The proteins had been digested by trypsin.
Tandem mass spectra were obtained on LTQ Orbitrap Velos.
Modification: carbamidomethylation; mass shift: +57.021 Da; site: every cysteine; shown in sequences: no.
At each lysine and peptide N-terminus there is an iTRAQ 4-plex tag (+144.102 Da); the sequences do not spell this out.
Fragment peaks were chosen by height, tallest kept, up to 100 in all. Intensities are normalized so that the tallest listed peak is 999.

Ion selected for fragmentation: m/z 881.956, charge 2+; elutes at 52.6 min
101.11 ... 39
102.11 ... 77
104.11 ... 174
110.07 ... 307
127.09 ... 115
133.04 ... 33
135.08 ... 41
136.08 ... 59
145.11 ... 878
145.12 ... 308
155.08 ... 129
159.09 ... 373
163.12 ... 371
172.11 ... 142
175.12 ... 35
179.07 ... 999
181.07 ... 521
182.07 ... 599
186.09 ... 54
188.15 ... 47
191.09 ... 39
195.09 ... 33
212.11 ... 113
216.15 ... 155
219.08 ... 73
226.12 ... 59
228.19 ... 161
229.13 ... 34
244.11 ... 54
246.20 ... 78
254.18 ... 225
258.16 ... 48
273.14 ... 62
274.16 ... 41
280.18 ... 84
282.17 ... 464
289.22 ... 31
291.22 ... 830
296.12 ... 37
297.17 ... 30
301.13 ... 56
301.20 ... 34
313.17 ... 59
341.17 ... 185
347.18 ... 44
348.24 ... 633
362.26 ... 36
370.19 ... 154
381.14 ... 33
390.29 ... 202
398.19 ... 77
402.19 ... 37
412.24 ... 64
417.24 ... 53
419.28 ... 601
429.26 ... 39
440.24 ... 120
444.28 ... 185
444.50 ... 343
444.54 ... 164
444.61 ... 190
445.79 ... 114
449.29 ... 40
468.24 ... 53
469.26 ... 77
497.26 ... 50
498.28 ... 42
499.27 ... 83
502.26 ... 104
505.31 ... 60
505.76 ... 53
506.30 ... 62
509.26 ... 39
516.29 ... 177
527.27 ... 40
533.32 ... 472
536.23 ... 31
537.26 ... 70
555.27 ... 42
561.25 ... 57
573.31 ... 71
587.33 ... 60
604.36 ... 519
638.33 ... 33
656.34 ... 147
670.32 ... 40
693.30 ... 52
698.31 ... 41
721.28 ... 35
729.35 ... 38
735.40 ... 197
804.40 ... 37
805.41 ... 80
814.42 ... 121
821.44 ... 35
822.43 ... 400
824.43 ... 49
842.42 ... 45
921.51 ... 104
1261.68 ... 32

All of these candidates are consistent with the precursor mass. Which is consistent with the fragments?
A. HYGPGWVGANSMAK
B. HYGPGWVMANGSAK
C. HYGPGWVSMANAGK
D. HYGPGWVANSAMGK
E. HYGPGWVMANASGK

Answer C: HYGPGWVSMANAGK.

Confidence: high, 90%
Fragment matches: 291.22 is y1, 348.24 is y2, 419.28 is y3, 533.32 is y4, 604.36 is y5, 735.40 is y6, 822.43 is y7, 921.51 is y8, 282.17 is b1, 502.26 is b3, 656.34 is b5, 842.42 is b6, 516.29 is y4-NH3, 587.33 is y5-NH3, 805.41 is y7-NH3, 638.33 is b5-H2O, 505.76 is b8-H2O²⁺, 254.18 is a1, 417.24 is a2, 814.42 is a6, 212.11 is internal-GPG, 341.17 is internal-PGW, 398.19 is internal-GPGW, 527.27 is internal-PGWVS, 110.07 is Imm-H, 136.08 is Imm-Y, 159.09 is Imm-W